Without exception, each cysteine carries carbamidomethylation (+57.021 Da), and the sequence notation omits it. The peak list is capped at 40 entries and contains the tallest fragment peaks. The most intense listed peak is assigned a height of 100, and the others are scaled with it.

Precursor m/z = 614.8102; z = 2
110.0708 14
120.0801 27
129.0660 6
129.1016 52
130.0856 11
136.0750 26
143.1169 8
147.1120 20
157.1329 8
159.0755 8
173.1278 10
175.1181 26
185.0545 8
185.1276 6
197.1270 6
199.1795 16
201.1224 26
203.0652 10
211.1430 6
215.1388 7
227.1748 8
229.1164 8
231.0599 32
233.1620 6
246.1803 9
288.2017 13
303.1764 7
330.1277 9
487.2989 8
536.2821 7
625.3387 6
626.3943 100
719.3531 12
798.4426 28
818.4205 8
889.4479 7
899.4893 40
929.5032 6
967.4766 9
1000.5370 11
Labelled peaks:
175.12	y1 +R
303.18	y2 +Q
626.39	y5 +PLI
798.44	y7 +GD
899.49	y8 +T
231.06	b2 +DD
330.13	b3 +V
203.07	a2
Sequences that fit:
1. DDVTGDPLIQR (almost certain, 99%)
Mods: none
Theoretical neutral mass: 1227.6095 Da
Precursor error: -3.0 ppm
Matched intensity: 40%
Backbone bonds with an ion: 6 of 10
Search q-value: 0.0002

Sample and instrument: The sample was digested using trypsin. These are HCD spectra acquired on Orbitrap Exploris 480.